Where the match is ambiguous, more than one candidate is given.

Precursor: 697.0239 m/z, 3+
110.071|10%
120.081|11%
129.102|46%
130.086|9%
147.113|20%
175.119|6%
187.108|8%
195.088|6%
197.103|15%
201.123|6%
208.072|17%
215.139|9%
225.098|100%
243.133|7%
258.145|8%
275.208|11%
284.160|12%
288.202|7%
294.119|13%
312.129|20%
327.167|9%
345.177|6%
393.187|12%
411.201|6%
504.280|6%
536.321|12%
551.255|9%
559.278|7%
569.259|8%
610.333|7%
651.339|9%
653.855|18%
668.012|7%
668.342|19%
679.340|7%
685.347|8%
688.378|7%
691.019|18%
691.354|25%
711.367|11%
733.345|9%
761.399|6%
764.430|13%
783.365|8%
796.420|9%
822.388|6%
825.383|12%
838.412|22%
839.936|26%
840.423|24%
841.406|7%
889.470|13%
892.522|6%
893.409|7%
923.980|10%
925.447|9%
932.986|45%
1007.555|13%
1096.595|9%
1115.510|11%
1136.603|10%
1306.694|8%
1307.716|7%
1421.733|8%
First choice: SHSVSAVDGLEDKLDNFKK (confidence 0.99)
Formula: C90H145N25O32
Theoretical neutral mass: 2088.0487 Da
Error: +0.5 ppm
Share of listed intensity explained: 74%
Backbone bonds with an ion: 15 of 18
Measured neutral mass: 2088.050 Da
Order not fixed by the main ion series: A6-V7, G9-L10, N16-F17
Peak identities:
ion	m/z
b2	225.098
y1-H2O	129.102
y17²⁺	932.986
y15²⁺	839.936
parent-NH3³⁺	691.354
y1	147.113
b3	312.129
b7	668.342
y11²⁺	653.855
parent-H2O³⁺	691.019
a2	197.103
y6	764.430
y8	1007.555
b3-H2O	294.119
y16²⁺	889.470
b4-H2O	393.187
y4	536.321
b16-H2O²⁺	825.383
y12²⁺	711.367
y2	275.208
imm(F)	120.081
y9	1136.603
imm(H)	110.071
y17-H2O²⁺	923.980
int LE-CO	215.139
y1-NH3	130.086
y5	651.339
b6-H2O	551.255
y14²⁺	796.420
y11	1306.694
b8	783.365
int SV	187.108
y12	1421.733
int VSA	258.145
y18³⁺	668.012
int LE	243.133
y7	892.522
int SVSA	345.177
b4	411.201
y8²⁺	504.280

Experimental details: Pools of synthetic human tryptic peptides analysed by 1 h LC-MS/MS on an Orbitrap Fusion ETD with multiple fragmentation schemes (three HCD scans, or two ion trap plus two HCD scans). Experimental condition: run type: standard. Fragmentation type: HCD. Material: synthetic peptides.